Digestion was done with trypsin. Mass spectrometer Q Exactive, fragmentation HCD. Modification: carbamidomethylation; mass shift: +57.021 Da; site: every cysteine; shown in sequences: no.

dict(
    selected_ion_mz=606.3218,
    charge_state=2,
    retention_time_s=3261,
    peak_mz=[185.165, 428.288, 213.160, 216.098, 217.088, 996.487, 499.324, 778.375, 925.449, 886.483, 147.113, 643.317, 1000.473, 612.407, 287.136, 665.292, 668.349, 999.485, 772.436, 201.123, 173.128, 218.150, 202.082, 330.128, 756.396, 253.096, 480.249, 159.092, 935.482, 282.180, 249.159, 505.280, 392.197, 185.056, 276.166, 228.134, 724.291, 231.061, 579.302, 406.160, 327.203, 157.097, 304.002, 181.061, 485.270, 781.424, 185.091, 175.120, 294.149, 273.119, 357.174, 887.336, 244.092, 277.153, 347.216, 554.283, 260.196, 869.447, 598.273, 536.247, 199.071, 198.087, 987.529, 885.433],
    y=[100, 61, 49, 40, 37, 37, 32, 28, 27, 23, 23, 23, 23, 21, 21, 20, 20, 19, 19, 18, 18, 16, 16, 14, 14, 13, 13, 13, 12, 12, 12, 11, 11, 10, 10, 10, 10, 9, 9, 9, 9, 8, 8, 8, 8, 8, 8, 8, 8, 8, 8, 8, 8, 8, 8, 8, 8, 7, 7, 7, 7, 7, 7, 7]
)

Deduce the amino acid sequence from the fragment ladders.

Precursor record: m/z 606.3218 | charge 2+ | neutral mass 1210.629 Da.

y ladder as read from the C-terminus, with water plus a proton (19.018) as the base:
y1 147.113: +128.095 = K
y2 294.149: +147.036 = M(+15.99)
y4 480.249: +186.100 = a gap that fits S + V (order open)
y5 643.317: +163.068 = Y
y6 756.396: +113.079 = L/I
y7 885.433: +129.037 = E
y8 999.485: +114.052 = N
MH+ minus the last y ion: 212.15 = a gap that fits L/I + V (order open)

b ions read from the N-terminal end; the starting point is a proton (1.007):
b2 213.160: +212.153 = a gap that fits L/I + V (order open)
b3 327.203: +114.043 = N

Partial sequence: [212.153 Da]NELY[186.100 Da]M[+15.9949]K. Mass does not tell L from I, so L stands for either.

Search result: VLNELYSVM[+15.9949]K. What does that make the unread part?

212.153: VL, 212.152 by calculation
186.100: SV, 186.100 by calculation
The peptide's calculated mass is 1210.627 Da.

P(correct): 0.99
Peak assignments:
y1 147.11
y2 294.15
y4 480.25
y5 643.32
y6 756.40
y7 885.43
y8 999.49
b2 213.16
b3 327.20
y8-64 935.48
a2 185.17
LNE internal 357.17